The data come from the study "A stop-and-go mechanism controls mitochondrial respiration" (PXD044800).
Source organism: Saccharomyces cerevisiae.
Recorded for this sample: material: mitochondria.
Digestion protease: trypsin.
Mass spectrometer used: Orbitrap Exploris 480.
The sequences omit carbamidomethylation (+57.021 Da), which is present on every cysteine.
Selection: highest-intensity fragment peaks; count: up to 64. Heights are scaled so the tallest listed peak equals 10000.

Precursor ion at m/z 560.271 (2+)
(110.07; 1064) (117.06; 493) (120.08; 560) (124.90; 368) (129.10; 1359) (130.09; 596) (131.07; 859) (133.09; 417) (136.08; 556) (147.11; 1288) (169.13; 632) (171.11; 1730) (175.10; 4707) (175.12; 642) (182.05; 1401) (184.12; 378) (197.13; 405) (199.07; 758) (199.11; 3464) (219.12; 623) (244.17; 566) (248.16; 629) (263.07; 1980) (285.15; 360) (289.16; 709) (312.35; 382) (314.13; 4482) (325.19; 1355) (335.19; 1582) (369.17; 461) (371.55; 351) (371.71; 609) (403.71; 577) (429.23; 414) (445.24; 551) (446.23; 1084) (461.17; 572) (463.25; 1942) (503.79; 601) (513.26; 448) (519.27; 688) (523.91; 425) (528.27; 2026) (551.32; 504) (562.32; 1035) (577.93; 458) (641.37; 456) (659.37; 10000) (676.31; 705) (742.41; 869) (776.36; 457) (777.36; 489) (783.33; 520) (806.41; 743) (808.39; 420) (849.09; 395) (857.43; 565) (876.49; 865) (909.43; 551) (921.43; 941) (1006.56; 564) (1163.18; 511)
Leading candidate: (fo)-GLDM(ox)PVQSTK
Certainty: fairly high
Calculated monoisotopic mass: 1118.5278 Da
Intensity explained: 63%
From protein: Large ribosomal subunit protein mL58 (MRPL20, P22354)
Taxon: Saccharomyces cerevisiae
Neutral mass: 1118.527 Da
Residues whose order the peaks leave open: G1-L2
Marked peaks:
129.10 y1-H2O
130.09 y1-NH3
147.11 y1
169.13 int PV-CO
171.11 a2
197.13 int PV
199.11 b2
248.16 y2
263.07 int DM(ox)
314.13 b3
325.19 int PVQ
335.19 y3
371.71 y7-CH4SO++
403.71 y7++
445.24 y4-H2O
446.23 y4-NH3
461.17 b4
463.25 y4
528.27 precursor-CH4SO++
562.32 y5
659.37 y6
742.41 y7-CH4SO
806.41 y7
808.39 b8-CH4SO
909.43 b9-CH4SO
921.43 y8